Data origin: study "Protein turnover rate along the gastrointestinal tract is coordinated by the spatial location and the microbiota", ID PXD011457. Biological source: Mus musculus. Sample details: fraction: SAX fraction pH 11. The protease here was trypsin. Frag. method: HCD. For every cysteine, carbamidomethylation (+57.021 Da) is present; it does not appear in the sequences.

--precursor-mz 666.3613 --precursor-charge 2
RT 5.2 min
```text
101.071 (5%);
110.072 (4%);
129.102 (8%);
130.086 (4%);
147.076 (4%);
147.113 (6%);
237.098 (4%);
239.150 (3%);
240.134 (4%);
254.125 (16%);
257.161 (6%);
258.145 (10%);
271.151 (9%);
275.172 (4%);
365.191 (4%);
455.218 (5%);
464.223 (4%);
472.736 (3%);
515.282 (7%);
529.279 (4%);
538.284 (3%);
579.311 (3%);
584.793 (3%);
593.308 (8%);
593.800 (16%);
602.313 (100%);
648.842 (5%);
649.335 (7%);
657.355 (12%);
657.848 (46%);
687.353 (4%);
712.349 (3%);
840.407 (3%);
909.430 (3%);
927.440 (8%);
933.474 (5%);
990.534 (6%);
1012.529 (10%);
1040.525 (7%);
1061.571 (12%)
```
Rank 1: NRAGSSRQSIQK [confident]
Modifications: none | Formula: C52H94N22O19 | Calculated mass: 1330.7066 Da | Bond coverage: 6 of 11 | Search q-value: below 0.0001
Annotation:
mz,ion
657.848,prec-NH3++
254.125,b2-NH3
657.355,prec-H2O++
1061.571,y10
258.145,y2-NH3
271.151,b2
593.308,b11++
927.440,b9-NH3
129.102,y1-H2O
1040.525,b10-NH3
990.534,y9
257.161,y2-H2O
147.113,y1
101.071,imm(Q)
275.172,y2
130.086,y1-NH3
464.223,b9-NH3++
529.279,b10++
365.191,b7++
584.793,b11-NH3++
712.349,b7-NH3
472.736,b9++
840.407,b8-NH3